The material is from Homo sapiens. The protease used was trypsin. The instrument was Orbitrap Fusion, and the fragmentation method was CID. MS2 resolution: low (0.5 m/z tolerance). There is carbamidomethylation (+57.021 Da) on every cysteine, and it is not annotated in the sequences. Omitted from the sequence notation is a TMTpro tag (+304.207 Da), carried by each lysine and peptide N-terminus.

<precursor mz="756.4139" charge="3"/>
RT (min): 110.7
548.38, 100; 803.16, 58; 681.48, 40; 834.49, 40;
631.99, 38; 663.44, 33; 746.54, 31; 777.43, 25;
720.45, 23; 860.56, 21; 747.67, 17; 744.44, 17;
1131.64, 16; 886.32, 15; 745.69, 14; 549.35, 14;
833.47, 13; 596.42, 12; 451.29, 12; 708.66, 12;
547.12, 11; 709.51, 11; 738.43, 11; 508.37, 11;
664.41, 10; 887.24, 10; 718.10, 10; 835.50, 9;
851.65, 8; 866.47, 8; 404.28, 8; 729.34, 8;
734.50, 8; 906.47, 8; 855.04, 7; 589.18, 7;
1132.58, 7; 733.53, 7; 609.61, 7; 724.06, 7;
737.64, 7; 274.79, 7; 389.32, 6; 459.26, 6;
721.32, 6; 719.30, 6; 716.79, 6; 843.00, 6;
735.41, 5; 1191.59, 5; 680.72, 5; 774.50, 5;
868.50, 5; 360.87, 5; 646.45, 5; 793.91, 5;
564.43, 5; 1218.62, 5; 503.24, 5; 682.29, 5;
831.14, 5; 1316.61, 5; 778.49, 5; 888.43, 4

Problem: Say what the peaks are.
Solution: {"y1": 451.29, "y2": 548.38, "y2^2": 274.79, "y3": 663.44, "y5": 833.47, "b1": 404.28, "b3": 646.45, "b4": 733.53, "b5": 834.49, "b8": 1131.64, "b9": 1218.62, "b11^2": 718.10, "b12^2": 746.54, "b13^2": 803.16, "b14^2": 860.56, "b13-H2O^2": 793.91, "b14-H2O^2": 851.65, "y2 M+1": 549.35, "y3 M+1": 664.41, "b5 M+1": 835.50, "b8 M+1": 1132.58}

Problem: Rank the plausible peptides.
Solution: VLESTPAESSEGLDPK (very high)

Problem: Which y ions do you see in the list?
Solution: y1, y2, y3 and y5.